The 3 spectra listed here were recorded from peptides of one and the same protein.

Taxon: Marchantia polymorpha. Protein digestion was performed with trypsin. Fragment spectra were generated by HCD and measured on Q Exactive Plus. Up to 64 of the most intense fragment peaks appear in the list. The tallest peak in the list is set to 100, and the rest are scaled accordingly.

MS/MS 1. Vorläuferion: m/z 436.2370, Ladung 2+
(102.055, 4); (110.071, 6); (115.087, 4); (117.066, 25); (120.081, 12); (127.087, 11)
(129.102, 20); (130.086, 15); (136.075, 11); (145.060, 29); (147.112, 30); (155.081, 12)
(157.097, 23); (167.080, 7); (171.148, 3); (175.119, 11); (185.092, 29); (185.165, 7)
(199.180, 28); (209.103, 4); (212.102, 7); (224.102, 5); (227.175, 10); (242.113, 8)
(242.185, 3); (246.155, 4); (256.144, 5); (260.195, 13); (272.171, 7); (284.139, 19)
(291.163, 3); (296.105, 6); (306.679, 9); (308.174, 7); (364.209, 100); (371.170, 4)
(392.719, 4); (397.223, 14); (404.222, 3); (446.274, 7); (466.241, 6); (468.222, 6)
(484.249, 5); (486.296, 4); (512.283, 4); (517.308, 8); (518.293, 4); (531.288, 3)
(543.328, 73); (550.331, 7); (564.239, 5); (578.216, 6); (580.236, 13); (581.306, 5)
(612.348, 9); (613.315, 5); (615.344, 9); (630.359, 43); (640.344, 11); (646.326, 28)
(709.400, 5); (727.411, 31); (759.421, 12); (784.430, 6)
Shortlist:
* SGPSPWLK 0.99
Marked peaks:
- a2, 117.066
- internal-GP-CO, 127.087
- y1-H2O, 129.102
- y1-NH3, 130.086
- b2, 145.060
- y1, 147.112
- internal-GP, 155.081
- internal-PS-CO, 157.097
- internal-PS-H2O, 167.080
- internal-PS, 185.092
- b3-H2O, 224.102
- b3, 242.113
- y2-H2O, 242.185
- internal-PW-CO, 256.144
- y2, 260.195
- y4(2+), 272.171
- internal-PW, 284.139
- y5-H2O(2+), 306.679
- y6(2+), 364.209
- internal-SPW, 371.170
- y7(2+), 392.719
- internal-PWL, 397.223
- y3, 446.274
- internal-PSPW, 468.222
- y4, 543.328
- internal-PSPWL, 581.306
- y5-H2O, 612.348
- y5, 630.359
- y6-H2O, 709.400
- y6, 727.411
- y7, 784.430

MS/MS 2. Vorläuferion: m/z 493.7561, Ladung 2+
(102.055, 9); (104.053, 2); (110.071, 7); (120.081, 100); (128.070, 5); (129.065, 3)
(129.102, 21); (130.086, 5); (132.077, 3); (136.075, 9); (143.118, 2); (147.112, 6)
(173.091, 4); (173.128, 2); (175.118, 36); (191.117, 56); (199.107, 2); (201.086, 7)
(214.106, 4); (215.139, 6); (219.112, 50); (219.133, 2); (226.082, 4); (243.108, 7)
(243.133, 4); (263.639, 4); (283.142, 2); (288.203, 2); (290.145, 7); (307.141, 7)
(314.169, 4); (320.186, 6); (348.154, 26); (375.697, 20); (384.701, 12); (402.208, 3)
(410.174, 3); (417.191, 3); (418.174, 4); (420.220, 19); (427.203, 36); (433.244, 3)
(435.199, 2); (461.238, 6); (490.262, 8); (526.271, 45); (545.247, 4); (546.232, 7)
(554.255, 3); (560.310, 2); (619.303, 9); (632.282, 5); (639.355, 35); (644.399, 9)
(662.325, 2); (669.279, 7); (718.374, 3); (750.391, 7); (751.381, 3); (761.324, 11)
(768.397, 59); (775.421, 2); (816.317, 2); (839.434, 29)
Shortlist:
* FAELVHDR 0.99
Marked peaks:
- immonium E, 102.055
- immonium H, 110.071
- immonium F, 120.081
- internal-AE-CO, 173.091
- y1, 175.118
- a2, 191.117
- internal-AE, 201.086
- internal-EL-CO, 215.139
- b2, 219.112
- internal-EL, 243.133
- y4(2+), 263.639
- y2, 290.145
- internal-AEL, 314.169
- b3, 348.154
- y6-H2O(2+), 375.697
- y6(2+), 384.701
- y3-NH3, 410.174
- y7(2+), 420.220
- y3, 427.203
- a4, 433.244
- b4, 461.238
- y4, 526.271
- b5, 560.310
- y5, 639.355
- y6-H2O, 750.391
- y6, 768.397
- y7, 839.434

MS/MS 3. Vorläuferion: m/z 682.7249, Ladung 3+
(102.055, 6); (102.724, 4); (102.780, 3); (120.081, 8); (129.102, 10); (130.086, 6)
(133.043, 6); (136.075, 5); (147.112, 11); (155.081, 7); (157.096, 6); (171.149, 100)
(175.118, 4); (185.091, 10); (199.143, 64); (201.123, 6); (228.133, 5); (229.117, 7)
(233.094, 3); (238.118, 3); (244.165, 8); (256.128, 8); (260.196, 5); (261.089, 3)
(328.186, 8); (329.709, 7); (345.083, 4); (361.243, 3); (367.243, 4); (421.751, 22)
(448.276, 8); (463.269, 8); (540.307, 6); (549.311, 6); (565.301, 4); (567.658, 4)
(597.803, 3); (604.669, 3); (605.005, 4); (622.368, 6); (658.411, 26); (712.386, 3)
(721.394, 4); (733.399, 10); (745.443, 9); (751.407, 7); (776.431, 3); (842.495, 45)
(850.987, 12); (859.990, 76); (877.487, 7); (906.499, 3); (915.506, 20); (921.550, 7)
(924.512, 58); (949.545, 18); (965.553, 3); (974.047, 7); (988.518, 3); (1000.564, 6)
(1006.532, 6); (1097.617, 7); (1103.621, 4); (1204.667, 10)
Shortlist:
* VVEPLRPSAPGTPSPLSTIK 0.99
Marked peaks:
- immonium E, 102.055
- y1-H2O, 129.102
- y1-NH3, 130.086
- y1, 147.112
- internal-PG, 155.081
- internal-PS-CO, 157.096
- a2, 171.149
- internal-PS, 185.091
- b2, 199.143
- internal-LS, 201.123
- internal-VE, 229.117
- internal-PSA-H2O, 238.118
- internal-PSA, 256.128
- y2, 260.196
- b3, 328.186
- y6(2+), 329.709
- y3, 361.243
- internal-PLR, 367.243
- y8(2+), 421.751
- y4, 448.276
- y9-H2O(2+), 463.269
- y11-H2O(2+), 540.307
- y11(2+), 549.311
- internal-PLRPSA, 622.368
- y6, 658.411
- y7, 745.443
- y8, 842.495
- y17-H2O(2+), 850.987
- y17(2+), 859.990
- y18-H2O(2+), 915.506
- a9, 921.550
- y18(2+), 924.512
- b9, 949.545
- y19(2+), 974.047
- y10, 1000.564
- y11, 1097.617
- b11, 1103.621
- b12, 1204.667

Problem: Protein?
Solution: phosphoribosylformylglycinamidine synthase (AXG93_2015s1190, A0A176W4C9).

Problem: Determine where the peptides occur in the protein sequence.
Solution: FAELVHDR (252-259), VVEPLRPSAPGTPSPLSTIK (391-410), SGPSPWLK (1422-1429).

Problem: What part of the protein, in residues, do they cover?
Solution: 2% (36 of 1440 residues).